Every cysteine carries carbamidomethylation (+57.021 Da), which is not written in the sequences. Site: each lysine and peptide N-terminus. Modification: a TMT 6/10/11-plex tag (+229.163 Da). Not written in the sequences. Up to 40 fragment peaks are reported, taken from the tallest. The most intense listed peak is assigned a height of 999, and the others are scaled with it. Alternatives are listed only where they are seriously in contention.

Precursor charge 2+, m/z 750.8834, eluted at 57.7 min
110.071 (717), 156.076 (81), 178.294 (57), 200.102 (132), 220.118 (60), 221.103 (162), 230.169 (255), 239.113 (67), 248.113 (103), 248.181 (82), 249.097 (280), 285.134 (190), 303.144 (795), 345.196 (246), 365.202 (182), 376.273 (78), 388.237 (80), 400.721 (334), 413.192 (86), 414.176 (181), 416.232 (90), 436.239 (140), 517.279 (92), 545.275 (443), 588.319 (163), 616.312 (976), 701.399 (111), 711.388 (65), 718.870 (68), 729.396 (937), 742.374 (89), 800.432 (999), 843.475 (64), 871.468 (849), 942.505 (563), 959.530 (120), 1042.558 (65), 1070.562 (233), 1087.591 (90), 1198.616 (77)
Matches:
1. DAEALAAAQQHF - 99%
Mass error: -3.3 ppm | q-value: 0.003 | Residues the ladder does not order: H11-F12
Fragment matches: 110.071 is Imm-H, 200.102 is int(AQ), 230.169 is whole tag, 285.134 is y2-H2O, 303.144 is y2, 345.196 is b1, 388.237 is a2, 413.192 is y3-H2O, 414.176 is y3-NH3, 416.232 is b2, 517.279 is a3, 545.275 is b3, 588.319 is a4, 616.312 is b4, 701.399 is a5, 711.388 is b5-H2O, 729.396 is b5, 742.374 is precursor-NH3 2+, 800.432 is b6, 843.475 is a7, 871.468 is b7, 942.505 is b8, 1070.562 is b9, 1198.616 is b10

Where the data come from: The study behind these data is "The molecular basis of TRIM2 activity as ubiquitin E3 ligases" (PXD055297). Organisms in this study: Homo sapiens and Mus musculus. Sample conditions: method: TMT isobaric labelling, high pH reversed-phase fractionation, nanoLC-MS/MS DDA; fraction: fraction 7. Cleavage enzyme: trypsin. The spectra were recorded with HCD fragmentation.